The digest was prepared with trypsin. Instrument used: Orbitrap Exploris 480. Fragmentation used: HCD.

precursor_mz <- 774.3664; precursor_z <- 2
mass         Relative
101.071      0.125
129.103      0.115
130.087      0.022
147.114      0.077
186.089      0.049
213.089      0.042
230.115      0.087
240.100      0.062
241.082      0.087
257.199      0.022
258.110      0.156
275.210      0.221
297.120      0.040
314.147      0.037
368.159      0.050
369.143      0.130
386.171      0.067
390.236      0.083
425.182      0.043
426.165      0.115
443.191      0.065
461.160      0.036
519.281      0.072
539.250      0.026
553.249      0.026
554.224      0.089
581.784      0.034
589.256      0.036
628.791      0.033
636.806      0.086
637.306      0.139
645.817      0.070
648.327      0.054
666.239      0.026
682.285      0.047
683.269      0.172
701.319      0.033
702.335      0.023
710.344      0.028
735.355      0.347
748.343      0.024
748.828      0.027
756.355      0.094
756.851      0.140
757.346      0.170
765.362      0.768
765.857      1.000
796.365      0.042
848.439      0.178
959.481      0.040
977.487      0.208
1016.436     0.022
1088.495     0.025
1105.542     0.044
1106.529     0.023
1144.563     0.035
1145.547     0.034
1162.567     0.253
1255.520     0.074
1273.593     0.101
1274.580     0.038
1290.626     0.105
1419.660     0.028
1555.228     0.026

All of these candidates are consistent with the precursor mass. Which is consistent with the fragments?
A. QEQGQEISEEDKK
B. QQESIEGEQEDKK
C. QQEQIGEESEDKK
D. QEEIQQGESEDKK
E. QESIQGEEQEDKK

A
Per candidate, the matched b and y ions number 19 for A, 10 for B, 11 for C, 12 for D and 10 for E.

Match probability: 0.99
Peak assignments: 101.071 is a1+; 129.103 is y1-H2O+; 130.087 is y1-NH3+; 147.114 is y1+; 186.089 is internal QG; 230.115 is a2+; 240.100 is b2-H2O+; 241.082 is b2-NH3+; 257.199 is y2-H2O+; 258.110 is b2+; 275.210 is y2+; 314.147 is internal QGQ; 368.159 is b3-H2O+; 369.143 is b3-NH3+; 386.171 is b3+; 390.236 is y3+; 425.182 is b4-H2O+; 426.165 is b4-NH3+; 443.191 is b4+; 519.281 is y4+; 553.249 is b5-H2O+; 554.224 is b5-NH3+; 581.784 is y10++; 636.806 is y11-H2O++; 637.306 is y11-NH3++; 645.817 is y11++; 648.327 is y5+; 682.285 is b6-H2O+; 683.269 is b6-NH3+; 701.319 is b12++; 710.344 is y12++; 735.355 is y6+; 765.362 is p-H2O++; 765.857 is p-NH3++; 796.365 is b7-NH3+; 848.439 is y7+; 959.481 is y8-H2O+; 977.487 is y8+; 1105.542 is y9+; 1144.563 is y10-H2O+; 1145.547 is y10-NH3+; 1162.567 is y10+; 1255.520 is b11-H2O+; 1273.593 is y11-NH3+; 1290.626 is y11+; 1419.660 is y12+